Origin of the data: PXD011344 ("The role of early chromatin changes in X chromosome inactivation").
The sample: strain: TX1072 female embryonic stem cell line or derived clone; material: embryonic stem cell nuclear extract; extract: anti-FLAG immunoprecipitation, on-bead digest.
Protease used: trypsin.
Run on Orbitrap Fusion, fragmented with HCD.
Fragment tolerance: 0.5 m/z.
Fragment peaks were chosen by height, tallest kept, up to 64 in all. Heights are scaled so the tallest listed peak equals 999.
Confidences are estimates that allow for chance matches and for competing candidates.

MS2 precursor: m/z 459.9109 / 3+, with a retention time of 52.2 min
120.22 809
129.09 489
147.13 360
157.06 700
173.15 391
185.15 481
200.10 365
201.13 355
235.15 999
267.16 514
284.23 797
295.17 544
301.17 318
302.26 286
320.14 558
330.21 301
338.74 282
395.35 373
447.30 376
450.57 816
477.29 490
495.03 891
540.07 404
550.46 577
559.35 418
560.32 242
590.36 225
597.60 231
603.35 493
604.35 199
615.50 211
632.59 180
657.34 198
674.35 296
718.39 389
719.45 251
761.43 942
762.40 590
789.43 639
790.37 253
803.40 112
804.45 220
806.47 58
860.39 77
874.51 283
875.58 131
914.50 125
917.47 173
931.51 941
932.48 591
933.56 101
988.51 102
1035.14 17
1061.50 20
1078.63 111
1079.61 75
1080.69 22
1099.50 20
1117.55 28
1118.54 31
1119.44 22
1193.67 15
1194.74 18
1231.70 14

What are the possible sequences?
IADFGLSNLYHK
Confidence in the match: high, 99%

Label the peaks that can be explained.
  120.22 imm F
  129.09 y1-18
  147.13 y1
  185.15 b2
  284.23 y2
  447.30 y3 or b4
  540.07 y9(2+)
  560.32 y4
  597.60 y10(2+)
  657.34 y5-17
  674.35 y5
  761.43 y6
  762.40 y6 iso1
  874.51 y7
  875.58 y7 iso1
  914.50 y8-17 or b9-17
  931.51 y8 or b9
  1061.50 y9-17
  1078.63 y9
  1079.61 y9 iso1
  1193.67 y10
  1231.70 b11

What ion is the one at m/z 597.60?
The ion at m/z 597.60 is y10(2+), corresponding to the last 10 residues (DFGLSNLYHK), charge 2+.

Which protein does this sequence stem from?
NUAK family SNF1-like kinase 2 (Nuak2, Q8BZN4), residues 203 to 214.

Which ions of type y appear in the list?
y1, y2, y4, y5, y6, y7, y9 and y10.